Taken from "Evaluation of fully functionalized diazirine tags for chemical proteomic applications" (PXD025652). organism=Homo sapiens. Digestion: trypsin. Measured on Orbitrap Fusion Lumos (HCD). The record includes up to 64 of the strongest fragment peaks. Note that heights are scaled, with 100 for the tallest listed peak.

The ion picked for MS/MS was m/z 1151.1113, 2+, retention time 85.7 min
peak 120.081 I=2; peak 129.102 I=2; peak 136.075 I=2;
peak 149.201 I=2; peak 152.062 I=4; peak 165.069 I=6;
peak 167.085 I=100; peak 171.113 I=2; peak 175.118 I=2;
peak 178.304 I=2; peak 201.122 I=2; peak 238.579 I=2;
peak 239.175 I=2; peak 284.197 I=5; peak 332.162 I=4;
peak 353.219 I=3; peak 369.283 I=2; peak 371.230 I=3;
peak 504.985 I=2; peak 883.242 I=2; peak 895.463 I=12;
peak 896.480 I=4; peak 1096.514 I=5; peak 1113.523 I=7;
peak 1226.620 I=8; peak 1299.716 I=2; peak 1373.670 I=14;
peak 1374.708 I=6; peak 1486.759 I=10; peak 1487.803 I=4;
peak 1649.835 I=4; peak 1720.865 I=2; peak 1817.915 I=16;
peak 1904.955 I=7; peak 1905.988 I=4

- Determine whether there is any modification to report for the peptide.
  Yes, the following: dioxidation on W12.

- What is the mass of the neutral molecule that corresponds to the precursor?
  Result 2300.208 Da; calc: (m/z − 1.00728) × 2.

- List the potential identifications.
  LGLISPAYLFLW(+31.99)PEAFLYR
How sure: 90%

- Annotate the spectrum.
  {"imm. F": 120.08, "imm. Y": 136.08, "b2": 171.11, "y1": 175.12, "b3": 284.20, "GLIS internal": 371.23, "y7": 895.46, "y8-17": 1096.51, "y8": 1113.52, "y9": 1226.62, "y10": 1373.67, "y11": 1486.76, "y12": 1649.84, "y13": 1720.87, "y14": 1817.92, "y15": 1904.96}

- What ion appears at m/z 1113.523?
  Identity of m/z 1113.523: y8 - the last 8 residues (WPEAFLYR), charge 1+.

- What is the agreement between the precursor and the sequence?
  Using the theoretical m/z of 1151.1195, one obtains an error of -7.2 ppm.

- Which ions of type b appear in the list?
  b2 and b3.